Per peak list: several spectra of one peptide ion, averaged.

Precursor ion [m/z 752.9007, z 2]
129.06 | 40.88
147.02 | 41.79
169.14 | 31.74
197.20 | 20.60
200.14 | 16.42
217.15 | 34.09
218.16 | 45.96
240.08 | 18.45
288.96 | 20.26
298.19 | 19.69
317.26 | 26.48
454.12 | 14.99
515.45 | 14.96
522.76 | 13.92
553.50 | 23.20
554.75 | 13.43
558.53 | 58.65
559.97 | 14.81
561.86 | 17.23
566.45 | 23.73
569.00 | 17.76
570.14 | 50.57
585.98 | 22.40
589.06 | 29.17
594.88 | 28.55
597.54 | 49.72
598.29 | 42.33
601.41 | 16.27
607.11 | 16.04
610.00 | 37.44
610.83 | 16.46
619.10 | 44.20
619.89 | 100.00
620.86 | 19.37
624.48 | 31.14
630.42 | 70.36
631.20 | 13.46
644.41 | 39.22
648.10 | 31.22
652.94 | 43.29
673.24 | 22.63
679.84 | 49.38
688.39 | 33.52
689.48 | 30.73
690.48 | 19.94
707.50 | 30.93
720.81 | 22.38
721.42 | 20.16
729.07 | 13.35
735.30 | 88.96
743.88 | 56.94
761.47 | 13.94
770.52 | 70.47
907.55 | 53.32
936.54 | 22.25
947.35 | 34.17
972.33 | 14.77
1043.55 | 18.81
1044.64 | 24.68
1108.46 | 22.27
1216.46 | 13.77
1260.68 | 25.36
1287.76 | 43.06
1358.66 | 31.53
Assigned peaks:
m/z 129.06: y1-H2O
m/z 147.02: y1
m/z 200.14: y2-H2O
m/z 217.15: a2
m/z 218.16: y2
m/z 317.26: y3
m/z 522.76: y9++
m/z 558.53: y5
m/z 594.88: b10++
m/z 598.29: b5
m/z 644.41: b11++
m/z 679.84: b12++
m/z 735.30: b6
m/z 743.88: precursor-H2O++
m/z 770.52: y7
m/z 907.55: y8
m/z 947.35: b8
m/z 1044.64: y9
m/z 1260.68: y11
m/z 1287.76: b11
m/z 1358.66: b12
Putative peptide: LMSEHHPDKLVAK - 99%
Mods: none
Molecular formula: C66H109N19O19S
Matched intensity: 43%
Source protein: Co-chaperone protein DjlA (djlA, P31680)
Protein positions: 228-240
Species: Escherichia coli
Order taken from the database: L1-M2, S3-E4, P7-D8, K9-L10

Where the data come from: The sample was obtained from Escherichia coli. The technique used to fragment the peptides was HCD. Expect fragment mass errors of up to 0.5 m/z.